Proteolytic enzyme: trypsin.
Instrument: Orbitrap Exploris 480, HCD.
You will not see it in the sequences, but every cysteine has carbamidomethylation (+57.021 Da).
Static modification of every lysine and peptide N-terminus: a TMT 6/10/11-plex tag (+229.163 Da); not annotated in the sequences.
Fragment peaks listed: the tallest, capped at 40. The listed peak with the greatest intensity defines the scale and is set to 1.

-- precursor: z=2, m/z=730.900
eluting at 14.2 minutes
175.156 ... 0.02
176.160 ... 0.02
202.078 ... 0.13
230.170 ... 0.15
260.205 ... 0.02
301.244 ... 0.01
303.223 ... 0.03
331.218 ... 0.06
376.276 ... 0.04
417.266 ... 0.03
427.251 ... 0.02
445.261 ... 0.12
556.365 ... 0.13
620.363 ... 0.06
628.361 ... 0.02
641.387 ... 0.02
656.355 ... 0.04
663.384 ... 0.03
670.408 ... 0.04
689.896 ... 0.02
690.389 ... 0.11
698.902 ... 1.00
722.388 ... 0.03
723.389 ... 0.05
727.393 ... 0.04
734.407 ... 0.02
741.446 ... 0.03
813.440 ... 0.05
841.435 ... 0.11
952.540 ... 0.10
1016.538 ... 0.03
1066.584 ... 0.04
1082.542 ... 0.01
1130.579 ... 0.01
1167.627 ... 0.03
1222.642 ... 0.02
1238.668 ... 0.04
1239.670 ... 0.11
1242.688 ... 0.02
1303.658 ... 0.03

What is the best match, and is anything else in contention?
{"TNPNANPM[Oxidation]K": "99%"}

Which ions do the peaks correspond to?
| m/z | ion |
|---|---|
| 376.276 | y1 |
| 620.363 | y3 |
| 734.407 | y4 |
| 1016.538 | y7 |
| 1130.579 | y8 |
| 331.218 | b1 |
| 445.261 | b2 |
| 656.355 | b4 |
| 727.393 | b5 |
| 841.435 | b6 |
| 556.365 | y3-CH4SO |
| 670.408 | y4-CH4SO |
| 741.446 | y5-CH4SO |
| 952.540 | y7-CH4SO |
| 1066.584 | y8-CH4SO |
| 427.251 | b2-H2O |
| 303.223 | a1 |
| 417.266 | a2 |
| 628.361 | a4 |
| 813.440 | a6 |
| 698.902 | prec-CH4SO(2+) |
| 722.388 | prec-NH3(2+) |
| 230.170 | intact tag |

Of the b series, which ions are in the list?
b1, b2, b4, b5 and b6.